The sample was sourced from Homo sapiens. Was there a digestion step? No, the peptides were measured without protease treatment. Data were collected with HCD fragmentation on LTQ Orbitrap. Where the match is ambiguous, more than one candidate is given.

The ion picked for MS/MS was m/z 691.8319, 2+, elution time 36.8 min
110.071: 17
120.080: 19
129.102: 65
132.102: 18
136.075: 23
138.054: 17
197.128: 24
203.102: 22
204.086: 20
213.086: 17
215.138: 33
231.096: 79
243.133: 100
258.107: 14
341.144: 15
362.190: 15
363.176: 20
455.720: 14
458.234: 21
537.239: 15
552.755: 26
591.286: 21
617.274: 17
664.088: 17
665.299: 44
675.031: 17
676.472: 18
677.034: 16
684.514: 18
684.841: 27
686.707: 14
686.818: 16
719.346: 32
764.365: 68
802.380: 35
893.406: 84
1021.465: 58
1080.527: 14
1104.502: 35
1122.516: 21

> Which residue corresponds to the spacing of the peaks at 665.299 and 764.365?
Delta = 99.066; match: valine (V) (residue mass 99.068).

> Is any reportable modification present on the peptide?
Nope.

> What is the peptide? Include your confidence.
SSQPHQVEQTEL - high

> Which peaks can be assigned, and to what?
y1 +L (132.102), y3 +TE (362.190), y9 (1080.527), b5 (537.239), b6 +Q (665.299), b7 +V (764.365), b8 +E (893.406), b9 +Q (1021.465), b10 +T (1122.516), y2-H2O (243.133), b10-H2O (1104.502), b10-H2O++ (552.755), b11-H2O++ (617.274), internal TE-CO (203.102), internal TE-H2O (213.086), internal TE (231.096), internal EQ (258.107), internal QPH (363.176), internal PHQVE (591.286), internal PHQVEQ (719.346), imm H (110.071)

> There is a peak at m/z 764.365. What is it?
The peak at m/z 764.365 is b7: the first 7 residues (SSQPHQV), charge 1+.